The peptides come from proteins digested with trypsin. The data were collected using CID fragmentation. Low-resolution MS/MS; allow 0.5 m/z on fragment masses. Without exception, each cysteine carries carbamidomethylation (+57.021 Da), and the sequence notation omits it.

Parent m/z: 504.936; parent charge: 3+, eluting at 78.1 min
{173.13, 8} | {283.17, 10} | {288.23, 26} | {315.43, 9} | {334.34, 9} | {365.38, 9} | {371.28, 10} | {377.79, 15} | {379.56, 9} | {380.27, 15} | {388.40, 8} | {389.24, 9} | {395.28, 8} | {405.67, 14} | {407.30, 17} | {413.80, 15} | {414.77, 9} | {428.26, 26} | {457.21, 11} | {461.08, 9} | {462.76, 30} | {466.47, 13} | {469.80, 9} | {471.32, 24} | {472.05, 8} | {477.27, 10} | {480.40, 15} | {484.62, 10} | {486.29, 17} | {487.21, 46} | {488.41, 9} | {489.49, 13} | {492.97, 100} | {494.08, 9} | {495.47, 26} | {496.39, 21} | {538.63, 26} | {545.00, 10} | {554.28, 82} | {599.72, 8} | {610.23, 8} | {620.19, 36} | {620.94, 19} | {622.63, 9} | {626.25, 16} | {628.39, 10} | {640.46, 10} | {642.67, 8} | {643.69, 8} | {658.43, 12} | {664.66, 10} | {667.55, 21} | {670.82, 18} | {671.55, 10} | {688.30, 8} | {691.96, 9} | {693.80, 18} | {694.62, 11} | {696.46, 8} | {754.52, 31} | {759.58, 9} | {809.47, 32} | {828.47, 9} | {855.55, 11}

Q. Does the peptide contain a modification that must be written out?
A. No.

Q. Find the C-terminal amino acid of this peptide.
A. K, lysine.

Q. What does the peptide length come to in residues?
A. 13 residues long.

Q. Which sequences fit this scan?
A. EKGTEITSIFYPK
How sure: firm, 99%

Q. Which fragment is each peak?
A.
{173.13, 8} ? | {283.17, 10} ? | {288.23, 26} ? | {315.43, 9} ? | {334.34, 9} ? | {365.38, 9} ? | {371.28, 10} ? | {377.79, 15} y6^2 | {379.56, 9} ? | {380.27, 15} b7^2 | {388.40, 8} a4 | {389.24, 9} y3-H2O | {395.28, 8} ? | {405.67, 14} ? | {407.30, 17} y3 | {413.80, 15} ? | {414.77, 9} ? | {428.26, 26} y7^2 | {457.21, 11} ? | {461.08, 9} ? | {462.76, 30} ? | {466.47, 13} ? | {469.80, 9} ? | {471.32, 24} ? | {472.05, 8} ? | {477.27, 10} ? | {480.40, 15} b9^2 | {484.62, 10} ? | {486.29, 17} ? | {487.21, 46} ? | {488.41, 9} ? | {489.49, 13} ? | {492.97, 100} ? | {494.08, 9} ? | {495.47, 26} ? | {496.39, 21} ? | {538.63, 26} ? | {545.00, 10} ? | {554.28, 82} y4 | {599.72, 8} ? | {610.23, 8} ? | {620.19, 36} ? | {620.94, 19} ? | {622.63, 9} ? | {626.25, 16} ? | {628.39, 10} y11^2 | {640.46, 10} ? | {642.67, 8} ? | {643.69, 8} ? | {658.43, 12} b6 | {664.66, 10} ? | {667.55, 21} y5 | {670.82, 18} ? | {671.55, 10} ? | {688.30, 8} ? | {691.96, 9} ? | {693.80, 18} ? | {694.62, 11} ? | {696.46, 8} ? | {754.52, 31} y6 | {759.58, 9} b7 | {809.47, 32} ? | {828.47, 9} ? | {855.55, 11} y7

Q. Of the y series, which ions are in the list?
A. y3, y4, y5, y6, y7 and y11.

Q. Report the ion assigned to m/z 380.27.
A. m/z 380.27 corresponds to b7^2, i.e. the first 7 residues (EKGTEIT), charge 2+.

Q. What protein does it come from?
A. nitric oxide dioxygenase (NWMN_0175, A0A0H3K6G1), residues 19 to 31.